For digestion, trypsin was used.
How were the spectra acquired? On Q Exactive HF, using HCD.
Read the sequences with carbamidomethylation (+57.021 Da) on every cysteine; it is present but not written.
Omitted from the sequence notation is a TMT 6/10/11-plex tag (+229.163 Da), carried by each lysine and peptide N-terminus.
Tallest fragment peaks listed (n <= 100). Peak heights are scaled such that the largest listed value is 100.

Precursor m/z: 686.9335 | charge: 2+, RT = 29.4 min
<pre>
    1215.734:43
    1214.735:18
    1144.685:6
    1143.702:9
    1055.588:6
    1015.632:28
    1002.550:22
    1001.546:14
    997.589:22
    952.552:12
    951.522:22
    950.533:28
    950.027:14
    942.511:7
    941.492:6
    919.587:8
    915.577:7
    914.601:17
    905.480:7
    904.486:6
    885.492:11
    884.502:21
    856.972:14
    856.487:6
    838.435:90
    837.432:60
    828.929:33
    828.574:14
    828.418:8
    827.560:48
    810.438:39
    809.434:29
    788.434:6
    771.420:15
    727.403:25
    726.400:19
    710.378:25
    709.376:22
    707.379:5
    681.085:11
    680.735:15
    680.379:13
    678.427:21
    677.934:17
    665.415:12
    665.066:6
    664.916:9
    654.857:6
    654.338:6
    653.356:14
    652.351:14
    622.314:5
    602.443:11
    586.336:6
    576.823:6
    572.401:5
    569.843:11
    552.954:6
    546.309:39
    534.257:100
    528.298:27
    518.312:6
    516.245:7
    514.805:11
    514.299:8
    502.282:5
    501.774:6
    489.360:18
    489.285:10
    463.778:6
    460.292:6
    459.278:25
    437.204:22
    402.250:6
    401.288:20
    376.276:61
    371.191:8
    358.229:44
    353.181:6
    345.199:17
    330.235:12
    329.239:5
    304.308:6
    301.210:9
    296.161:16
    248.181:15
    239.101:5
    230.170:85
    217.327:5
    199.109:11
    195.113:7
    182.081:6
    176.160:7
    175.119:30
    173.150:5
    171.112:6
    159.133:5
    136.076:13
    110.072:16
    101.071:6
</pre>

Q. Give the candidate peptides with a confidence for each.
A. QTSPQLIK (prob. 99%)

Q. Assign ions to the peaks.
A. 230.170 = whole tag, 376.276 = y1, 827.560 = y5, 358.229 = b1, 546.309 = b3, 1015.632 = y7, 528.298 = b3-18, 459.278 = b2, 997.589 = b7, 678.427 = p-17^2, 884.502 = b6, 489.360 = y2, 677.934 = p-18^2, 771.420 = b5, 330.235 = a1, 602.443 = y3, 518.312 = a3, 101.071 = immonium Q
Looks chimeric with: DHSKEPPYGADILR/3 at m/z 686.05, with 175.119 = y1, 401.288 = y3, 904.486 = y8, 1001.546 = y9, 1055.588 = b5